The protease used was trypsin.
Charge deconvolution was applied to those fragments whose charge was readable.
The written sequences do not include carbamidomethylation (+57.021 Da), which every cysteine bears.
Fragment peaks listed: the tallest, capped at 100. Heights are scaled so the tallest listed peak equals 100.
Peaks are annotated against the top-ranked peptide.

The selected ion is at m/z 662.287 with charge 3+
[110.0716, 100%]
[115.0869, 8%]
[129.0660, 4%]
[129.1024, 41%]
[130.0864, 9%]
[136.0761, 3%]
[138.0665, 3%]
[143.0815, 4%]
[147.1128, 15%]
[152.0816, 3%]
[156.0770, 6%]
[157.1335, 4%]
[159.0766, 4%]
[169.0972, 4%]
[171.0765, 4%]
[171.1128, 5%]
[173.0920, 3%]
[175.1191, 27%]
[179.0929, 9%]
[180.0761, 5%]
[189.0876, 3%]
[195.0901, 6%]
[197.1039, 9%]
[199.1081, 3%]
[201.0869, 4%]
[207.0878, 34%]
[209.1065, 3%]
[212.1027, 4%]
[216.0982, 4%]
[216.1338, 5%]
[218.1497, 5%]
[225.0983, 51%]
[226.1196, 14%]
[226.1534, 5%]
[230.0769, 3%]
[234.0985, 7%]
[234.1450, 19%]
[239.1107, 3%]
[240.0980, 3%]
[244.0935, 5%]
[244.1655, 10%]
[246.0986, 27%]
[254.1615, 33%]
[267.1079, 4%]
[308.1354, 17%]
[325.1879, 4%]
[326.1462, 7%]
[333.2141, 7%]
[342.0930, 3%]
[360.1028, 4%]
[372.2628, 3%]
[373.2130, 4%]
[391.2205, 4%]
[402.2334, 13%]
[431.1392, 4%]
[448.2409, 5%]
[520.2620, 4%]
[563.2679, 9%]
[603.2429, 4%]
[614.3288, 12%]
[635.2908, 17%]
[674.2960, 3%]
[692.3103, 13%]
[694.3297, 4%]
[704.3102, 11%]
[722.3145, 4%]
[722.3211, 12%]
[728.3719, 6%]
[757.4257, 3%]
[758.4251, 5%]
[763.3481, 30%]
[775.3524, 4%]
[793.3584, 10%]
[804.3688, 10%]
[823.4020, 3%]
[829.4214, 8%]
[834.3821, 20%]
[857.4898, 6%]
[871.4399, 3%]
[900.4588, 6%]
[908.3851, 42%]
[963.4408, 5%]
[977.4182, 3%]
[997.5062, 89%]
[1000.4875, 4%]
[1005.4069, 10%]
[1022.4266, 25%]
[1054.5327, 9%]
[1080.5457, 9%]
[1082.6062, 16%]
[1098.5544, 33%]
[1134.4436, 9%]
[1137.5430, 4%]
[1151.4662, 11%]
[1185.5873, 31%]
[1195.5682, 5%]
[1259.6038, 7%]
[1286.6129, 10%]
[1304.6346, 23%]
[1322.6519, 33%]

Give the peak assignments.
147.1128 (y1) | 234.1450 (y2) | 333.2141 (y3) | 448.2409 (y4) | 563.2679 (y5) | 692.3103 (y6) | 763.3481 (y7) | 834.3821 (y8) | 254.1615 (b2) | 391.2205 (b3) | 520.2620 (b4) | 635.2908 (b5) | 722.3211 (b6) | 793.3584 (b7) | 908.3851 (b8) | 1022.4266 (b9) | 1151.4662 (b10) | 129.1024 (y1-H2O) | 130.0864 (y1-NH3) | 216.1338 (y2-H2O) | 674.2960 (y6-H2O) | 373.2130 (b3-H2O) | 704.3102 (b6-H2O) | 775.3524 (b7-H2O) | 1005.4069 (b9-NH3) | 1134.4436 (b10-NH3) | 603.2429 (b11-NH3^2+) | 694.3297 (a6) | 342.0930 (internal EDD-H2O) | 360.1028 (internal EDD) | 431.1392 (internal AEDD) | 110.0716 (imm. H)

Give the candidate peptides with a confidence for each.
RPHEDSADNEAAEDDVSK 99%

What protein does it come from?
Ankyrin repeat domain-containing protein 12 isoform X1 (LOC118269165, A0A9R0D4J6, Spodoptera frugiperda), residues 265 to 282 (shared; other genes: 1).